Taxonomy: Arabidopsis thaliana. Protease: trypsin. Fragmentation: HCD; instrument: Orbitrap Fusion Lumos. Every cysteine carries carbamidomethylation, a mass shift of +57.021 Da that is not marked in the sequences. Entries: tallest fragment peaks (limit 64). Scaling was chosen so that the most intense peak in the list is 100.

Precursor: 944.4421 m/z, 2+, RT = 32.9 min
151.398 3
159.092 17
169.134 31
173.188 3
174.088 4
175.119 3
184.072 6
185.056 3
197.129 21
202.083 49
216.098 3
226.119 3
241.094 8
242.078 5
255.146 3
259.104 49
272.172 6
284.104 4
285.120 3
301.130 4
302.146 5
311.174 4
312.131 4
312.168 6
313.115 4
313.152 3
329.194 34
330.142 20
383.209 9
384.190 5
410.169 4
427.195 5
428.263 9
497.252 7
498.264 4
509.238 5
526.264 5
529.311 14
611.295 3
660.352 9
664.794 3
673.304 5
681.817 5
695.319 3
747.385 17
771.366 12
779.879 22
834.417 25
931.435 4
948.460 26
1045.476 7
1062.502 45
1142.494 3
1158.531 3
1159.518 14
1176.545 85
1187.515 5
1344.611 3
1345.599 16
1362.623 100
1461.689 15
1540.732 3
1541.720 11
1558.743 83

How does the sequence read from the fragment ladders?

Charge 2+ and m/z 944.4421 put the neutral mass of the precursor at 1886.870 Da.

For the y series, read from the C-terminus and start from water plus a proton (19.018):
y1 175.119: +156.101 = R
y2 272.172: +97.053 = P
y3 329.194: +57.022 = G
y4 428.263: +99.069 = V
y5 529.311: +101.048 = T
y6 660.352: +131.041 = M
y7 747.385: +87.033 = S
y8 834.417: +87.032 = S
y9 948.460: +114.043 = N
y10 1062.502: +114.042 = N
y11 1176.545: +114.043 = N
y12 1362.623: +186.078 = W
y13 1461.689: +99.066 = V
y14 1558.743: +97.054 = P
Delta mass, final y ion to intact peptide (MH+): 329.13 = a gap of unknown composition

b series from the N-terminal end, starting value H+ (1.007):
b2 202.083: +201.076 = tentatively N + S, order unknown
b3 259.104: +57.021 = G
b4 330.142: +71.038 = A
b5 427.195: +97.053 = P
b6 526.264: +99.069 = V

These steps get as far as <201.076>GAPVWNNNSSMTVGPR, leaving the gaps open.

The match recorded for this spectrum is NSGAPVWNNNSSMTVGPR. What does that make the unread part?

- NS: calculated 201.075, observed 201.076
Whole peptide: calculated 1886.869 Da, measured 1886.870.

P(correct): 99%
Fragment annotation: Imm-W 159.092; PV-CO internal 169.134; a2 174.088; y1 175.119; b2-H2O 184.072; b2-NH3 185.056; PV internal 197.129; b2 202.083; SGA internal 216.098; GAP internal 226.119; b3-H2O 241.094; b3-NH3 242.078; y2-NH3 255.146; b3 259.104; y2 272.172; WN internal 301.130; a4 302.146; b4-H2O 312.131; y3-NH3 312.168; b4-NH3 313.115; SGAP internal 313.152; y3 329.194; b4 330.142; PVW internal 383.209; b5-NH3 410.169; b5 427.195; y4 428.263; PVWN internal 497.252; b6-NH3 509.238; b6 526.264; y5 529.311; PVWNN internal 611.295; y6 660.352; y12-NH3²⁺ 673.304; y12²⁺ 681.817; b7-NH3 695.319; y7 747.385; y14-NH3²⁺ 771.366; y14²⁺ 779.879; y8 834.417; y9-NH3 931.435; y9 948.460; y10-NH3 1045.476; y10 1062.502; y11-H2O 1158.531; y11-NH3 1159.518; y11 1176.545; y12-H2O 1344.611; y12-NH3 1345.599; y12 1362.623; y13 1461.689; y14-H2O 1540.732; y14-NH3 1541.720; y14 1558.743